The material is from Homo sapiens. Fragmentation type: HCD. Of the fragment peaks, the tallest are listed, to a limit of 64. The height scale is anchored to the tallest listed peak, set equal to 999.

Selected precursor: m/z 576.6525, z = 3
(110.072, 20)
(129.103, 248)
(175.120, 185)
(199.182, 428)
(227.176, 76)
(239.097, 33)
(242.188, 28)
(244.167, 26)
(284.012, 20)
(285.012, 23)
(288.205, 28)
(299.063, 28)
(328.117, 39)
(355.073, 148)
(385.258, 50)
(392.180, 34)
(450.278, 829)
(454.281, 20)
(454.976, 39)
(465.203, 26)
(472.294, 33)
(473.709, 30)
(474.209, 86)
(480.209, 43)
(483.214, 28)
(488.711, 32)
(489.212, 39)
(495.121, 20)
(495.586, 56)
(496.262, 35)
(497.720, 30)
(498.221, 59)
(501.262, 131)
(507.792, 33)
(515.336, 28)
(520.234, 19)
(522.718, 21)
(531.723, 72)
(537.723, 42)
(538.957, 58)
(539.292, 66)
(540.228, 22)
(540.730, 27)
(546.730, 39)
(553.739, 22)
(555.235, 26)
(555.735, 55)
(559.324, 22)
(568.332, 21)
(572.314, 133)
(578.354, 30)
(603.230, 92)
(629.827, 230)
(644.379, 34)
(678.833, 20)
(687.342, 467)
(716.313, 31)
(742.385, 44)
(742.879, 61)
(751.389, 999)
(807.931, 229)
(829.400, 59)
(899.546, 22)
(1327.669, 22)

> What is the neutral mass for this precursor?
1726.936 Da, the result of (m/z minus 1.00728) times 3.

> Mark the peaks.
mz,ion
175.120,y(1)
199.182,a(2)
227.176,b(2)
242.188,internal IK
288.205,y(2)
450.278,y(7)++
501.262,y(12)+++
507.792,y(8)++
515.336,y(4)
538.957,y(13)+++
539.292,y(13)+++ M+1
572.314,y(9)++
629.827,y(10)++
644.379,y(5)
678.833,y(11)-NH3++
687.342,y(11)++
742.385,y(12)-H2O++
742.879,y(12)-NH3++
751.389,y(12)++
807.931,y(13)++
829.400,b(7)
899.546,y(7)
1327.669,b(11)

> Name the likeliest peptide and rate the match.
IIKDDEDVRENIIR
Confidence: confident, 99%